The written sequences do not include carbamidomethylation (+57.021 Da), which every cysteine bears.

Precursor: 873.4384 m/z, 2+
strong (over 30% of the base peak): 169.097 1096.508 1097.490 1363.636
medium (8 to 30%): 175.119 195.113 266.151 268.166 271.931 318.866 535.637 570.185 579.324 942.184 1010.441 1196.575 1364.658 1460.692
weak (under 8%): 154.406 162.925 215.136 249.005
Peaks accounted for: 1096.508 [y9], 1363.636 [y12], 169.097 [internal AP], 1460.692 [y13], 579.324 [y4], 268.166 [b3-H2O], 266.151 [internal APP], 195.113 [internal PP], 175.119 [y1], 215.136 [b2]
Putative IDs: {"LTAPPAVSADEDIQYR": "90%"}
Calculated mass: 1744.8632 Da
Matched intensity: 64%
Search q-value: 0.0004
Observed mass: 1744.862 Da
Order not shown by the fragments: L1-T2, P5-V7, S8-D12, I13-Y15

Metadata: Sample details: organism: Carassius carassius. Cleaved with trypsin. Mass spectrometer: Q Exactive.